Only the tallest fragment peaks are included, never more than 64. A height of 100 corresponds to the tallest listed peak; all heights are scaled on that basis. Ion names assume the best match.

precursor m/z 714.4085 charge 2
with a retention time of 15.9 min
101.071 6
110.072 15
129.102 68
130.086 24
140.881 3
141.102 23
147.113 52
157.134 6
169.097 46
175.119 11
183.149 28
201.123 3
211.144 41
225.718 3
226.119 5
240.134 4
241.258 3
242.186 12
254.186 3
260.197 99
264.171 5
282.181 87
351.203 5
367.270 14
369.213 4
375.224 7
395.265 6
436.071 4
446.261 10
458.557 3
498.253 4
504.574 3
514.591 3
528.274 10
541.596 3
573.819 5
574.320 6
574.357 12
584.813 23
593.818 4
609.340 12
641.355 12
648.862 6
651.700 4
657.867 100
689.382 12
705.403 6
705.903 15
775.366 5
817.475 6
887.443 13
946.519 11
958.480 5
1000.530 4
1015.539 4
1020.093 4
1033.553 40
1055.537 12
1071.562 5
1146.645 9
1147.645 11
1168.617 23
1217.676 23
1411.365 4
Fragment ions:
* 147.113 = y1+
* 260.197 = y2+
* 375.224 = y3+
* 446.261 = y4+
* 574.357 = y5+
* 689.382 = y6+
* 817.475 = y7+
* 946.519 = y8+
* 1033.553 = y9+
* 1146.645 = y10+
* 573.819 = y10++
* 1217.676 = y11+
* 609.340 = y11++
* 657.867 = y12++
* 211.144 = b2+
* 282.181 = b3+
* 395.265 = b4+
* 1168.617 = b11+
* 584.813 = b11++
* 641.355 = b12++
* 129.102 = y1-H2O+
* 130.086 = y1-NH3+
* 242.186 = y2-H2O+
* 1015.539 = y9-H2O+
* 648.862 = y12-H2O++
* 264.171 = b3-H2O+
* 183.149 = a2+
* 254.186 = a3+
* 367.270 = a4+
* 705.403 = precursor-H2O++
* 141.102 = internal-PA-CO
* 169.097 = internal-PA
* 201.123 = internal-LS
* 369.213 = internal-PALS
* 498.253 = internal-PALSE
* 574.320 = y10++ M+1
* 1147.645 = y10+ M+1
Peptide candidates:
1. LPALSEKDKADLK, 0.99
Formula: C63H110N16O21; Monoisotopic mass: 1426.8031 Da; Precursor error: -0.5 ppm; Species: Aliivibrio salmonicida; Measured neutral mass: 1426.802 Da; Residues the ladder does not order: none

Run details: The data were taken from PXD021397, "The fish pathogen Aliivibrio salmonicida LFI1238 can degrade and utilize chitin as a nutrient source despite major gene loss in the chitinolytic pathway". The sample under study is from Aliivibrio salmonicida LFI1238. Cultures in minimal medium with 1% beta-chitin harvested at mid-exponential phase; supernatant, pellet and chitin-bound fractions; BugBuster lysis, TCA precipitation, short SDS-gel cleanup, in-gel trypsin digestion, C18 ZipTip; label-free LC-MS/MS on Q Exactive. Experimental condition: strain: LFI1238; medium: minimal medium with 1% beta-chitin as sole carbon source; time: mid-exponential phase. The digesting enzyme was trypsin. Acquired on Q Exactive with HCD.